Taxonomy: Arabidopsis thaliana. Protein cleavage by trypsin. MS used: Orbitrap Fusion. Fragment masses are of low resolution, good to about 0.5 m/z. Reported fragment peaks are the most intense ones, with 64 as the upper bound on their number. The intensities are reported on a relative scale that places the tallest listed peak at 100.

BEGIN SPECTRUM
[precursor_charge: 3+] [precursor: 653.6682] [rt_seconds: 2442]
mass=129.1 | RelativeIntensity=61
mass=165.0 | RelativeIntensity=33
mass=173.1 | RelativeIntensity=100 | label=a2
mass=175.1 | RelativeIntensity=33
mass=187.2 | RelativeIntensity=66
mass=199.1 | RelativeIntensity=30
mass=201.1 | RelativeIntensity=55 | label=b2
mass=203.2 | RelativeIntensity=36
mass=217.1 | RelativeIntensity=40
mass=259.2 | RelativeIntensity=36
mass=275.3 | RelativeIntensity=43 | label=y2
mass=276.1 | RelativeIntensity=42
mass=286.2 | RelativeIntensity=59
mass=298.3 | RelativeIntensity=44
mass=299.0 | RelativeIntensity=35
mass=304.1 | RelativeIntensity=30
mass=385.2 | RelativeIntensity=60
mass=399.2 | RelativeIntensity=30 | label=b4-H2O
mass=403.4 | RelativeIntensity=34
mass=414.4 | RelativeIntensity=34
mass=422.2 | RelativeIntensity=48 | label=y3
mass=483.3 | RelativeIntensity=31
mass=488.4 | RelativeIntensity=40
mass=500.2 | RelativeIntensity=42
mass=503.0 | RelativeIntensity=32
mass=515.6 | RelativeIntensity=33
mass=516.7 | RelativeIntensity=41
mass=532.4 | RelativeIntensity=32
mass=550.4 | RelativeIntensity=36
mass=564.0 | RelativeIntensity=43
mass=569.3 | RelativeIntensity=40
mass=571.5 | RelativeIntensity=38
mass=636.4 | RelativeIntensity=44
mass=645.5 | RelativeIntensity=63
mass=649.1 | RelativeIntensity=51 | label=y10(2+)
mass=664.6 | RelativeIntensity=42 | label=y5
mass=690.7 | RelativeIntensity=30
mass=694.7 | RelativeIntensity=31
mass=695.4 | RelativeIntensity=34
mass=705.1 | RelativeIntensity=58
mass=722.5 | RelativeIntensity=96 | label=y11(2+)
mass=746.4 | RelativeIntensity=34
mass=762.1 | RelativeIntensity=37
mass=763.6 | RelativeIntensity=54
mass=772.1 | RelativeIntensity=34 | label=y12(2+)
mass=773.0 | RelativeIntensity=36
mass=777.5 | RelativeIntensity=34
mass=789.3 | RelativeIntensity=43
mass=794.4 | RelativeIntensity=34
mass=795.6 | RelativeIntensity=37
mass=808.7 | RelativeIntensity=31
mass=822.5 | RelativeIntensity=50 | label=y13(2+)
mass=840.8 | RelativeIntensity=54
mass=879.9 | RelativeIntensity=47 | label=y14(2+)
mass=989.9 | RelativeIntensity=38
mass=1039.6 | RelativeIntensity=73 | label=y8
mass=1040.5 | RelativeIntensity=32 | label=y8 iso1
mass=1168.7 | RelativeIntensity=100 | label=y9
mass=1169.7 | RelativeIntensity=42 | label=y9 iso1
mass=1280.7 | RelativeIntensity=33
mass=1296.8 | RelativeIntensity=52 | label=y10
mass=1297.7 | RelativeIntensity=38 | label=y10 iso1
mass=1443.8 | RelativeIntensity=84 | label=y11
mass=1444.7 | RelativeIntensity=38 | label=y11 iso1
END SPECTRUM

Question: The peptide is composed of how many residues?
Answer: Peptide length = 16 residues.

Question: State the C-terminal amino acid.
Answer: It is lysine (K).

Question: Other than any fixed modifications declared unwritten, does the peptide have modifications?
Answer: No, none to report.

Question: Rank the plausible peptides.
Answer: LSDTVFQENNFELFKK, probability 99%

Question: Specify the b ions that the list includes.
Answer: b2.